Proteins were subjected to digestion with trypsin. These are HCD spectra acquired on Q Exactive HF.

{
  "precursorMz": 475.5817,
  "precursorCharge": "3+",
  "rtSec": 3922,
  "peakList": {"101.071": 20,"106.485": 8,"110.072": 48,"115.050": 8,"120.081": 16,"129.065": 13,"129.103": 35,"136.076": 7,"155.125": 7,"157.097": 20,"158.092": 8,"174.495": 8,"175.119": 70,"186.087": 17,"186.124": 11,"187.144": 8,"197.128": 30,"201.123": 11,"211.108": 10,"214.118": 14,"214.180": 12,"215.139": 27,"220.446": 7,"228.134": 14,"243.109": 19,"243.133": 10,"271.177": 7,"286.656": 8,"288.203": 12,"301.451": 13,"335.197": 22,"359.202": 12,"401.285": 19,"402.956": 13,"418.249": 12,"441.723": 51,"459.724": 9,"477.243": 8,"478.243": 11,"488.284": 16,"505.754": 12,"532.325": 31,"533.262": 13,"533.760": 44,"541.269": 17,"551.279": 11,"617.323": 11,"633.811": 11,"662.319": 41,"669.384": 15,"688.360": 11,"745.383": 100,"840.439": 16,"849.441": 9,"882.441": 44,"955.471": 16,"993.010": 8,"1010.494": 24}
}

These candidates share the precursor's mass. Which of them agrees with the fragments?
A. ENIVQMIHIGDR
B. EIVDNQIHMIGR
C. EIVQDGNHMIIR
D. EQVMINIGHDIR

C
Matched b and y ions per candidate: 1 for A, 2 for B, 10 for C and 2 for D.

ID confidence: 99%
Fragment ions:
- 101.07: Q immonium
- 110.07: H immonium
- 158.09: y1-NH3
- 175.12: y1
- 215.14: a2
- 243.13: b2
- 271.18: y2-NH3
- 288.20: y2
- 335.20: y5^2
- 401.29: y3
- 478.24: y8^2
- 532.33: y4
- 533.26: y9-H2O^2
- 533.76: y9-NH3^2
- 669.38: y5
- 840.44: y7
- 955.47: y8
Looks chimeric with: VGGQAGAHGAEALER/3 at m/z 474.91, with b2 157.10, b3 214.12, y4 488.28, b7 541.27, y5 617.32, y6 688.36, y7 745.38, y8 882.44, y10 1010.49